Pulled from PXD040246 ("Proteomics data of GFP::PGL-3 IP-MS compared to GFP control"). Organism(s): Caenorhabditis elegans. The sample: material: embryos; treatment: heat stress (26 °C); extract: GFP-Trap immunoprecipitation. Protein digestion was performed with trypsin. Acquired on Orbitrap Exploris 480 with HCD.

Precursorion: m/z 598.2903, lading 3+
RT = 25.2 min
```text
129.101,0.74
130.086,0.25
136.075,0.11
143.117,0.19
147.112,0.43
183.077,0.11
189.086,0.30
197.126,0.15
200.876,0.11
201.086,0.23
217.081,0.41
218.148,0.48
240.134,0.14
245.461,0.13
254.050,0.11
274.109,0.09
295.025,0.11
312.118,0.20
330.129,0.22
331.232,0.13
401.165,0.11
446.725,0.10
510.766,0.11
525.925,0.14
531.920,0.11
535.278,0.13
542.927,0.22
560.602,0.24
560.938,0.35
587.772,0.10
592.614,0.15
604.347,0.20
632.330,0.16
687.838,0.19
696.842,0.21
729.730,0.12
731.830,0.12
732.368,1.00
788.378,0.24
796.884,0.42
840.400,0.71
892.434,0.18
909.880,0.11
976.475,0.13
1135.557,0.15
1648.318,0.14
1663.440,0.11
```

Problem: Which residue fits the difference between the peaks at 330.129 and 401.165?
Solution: The gap is 71.036, which matches alanine (A), residue mass 71.037.

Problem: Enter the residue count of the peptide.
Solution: Its length is 15 residues.

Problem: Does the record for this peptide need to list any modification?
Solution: Yes. Present: acetylation on the N-terminus and carbamidomethylation on C9.

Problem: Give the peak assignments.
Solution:
y1-H2O: 129.101
y1-NH3: 130.086
y1: 147.112
b2-H2O: 183.077
int. SE-CO: 189.086
b2: 201.086
int. SE: 217.081
y2: 218.148
b3-H2O: 312.118
b3: 330.129
y3: 331.232
b4: 401.165
y7++: 446.725
y8++: 510.766
y14+++: 560.602
y14+++ iso1: 560.938
precursor-NH3+++: 592.614
y5: 604.347
y10++: 632.330
y11-H2O++: 687.838
y11++: 696.842
b12++: 731.830
y12++: 732.368
y13-NH3++: 788.378
y13++: 796.884
y14++: 840.400
y7: 892.434
y9: 1135.557

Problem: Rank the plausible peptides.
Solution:
1) (ac)-ASEAEKDKC(cam)QSWLAK [99%]